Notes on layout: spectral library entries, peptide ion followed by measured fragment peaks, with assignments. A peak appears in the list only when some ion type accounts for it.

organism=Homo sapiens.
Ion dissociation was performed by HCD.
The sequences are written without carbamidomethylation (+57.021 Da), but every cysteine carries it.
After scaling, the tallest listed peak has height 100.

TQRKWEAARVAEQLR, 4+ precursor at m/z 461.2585
101.071 14 Imm-Q
102.055 14 Imm-E
112.087 14 Imm-R-NH3
158.093 13 y1-NH3
159.092 64 Imm-W
175.119 51 y1
230.113 7 b2
288.204 12 y2
350.699 12 b5^2
386.216 8 b3
413.263 13 int(QRK)
416.262 23 y3
456.756 15 parent-H2O^4
457.006 14 parent-NH3^4
471.778 19 y8^2
507.297 100 y9^2
514.311 26 b4
527.294 9 y4-H2O
538.308 23 y13^3
545.305 17 y4
562.813 24 y10-H2O^2
571.818 96 y10^2
580.992 40 y14^3
598.332 9 y5-H2O
616.342 27 y5
664.858 27 y11^2
665.359 30 y11^2 iso1
700.383 7 b5
715.410 20 y6
728.906 9 y12^2
Reliability: 0.99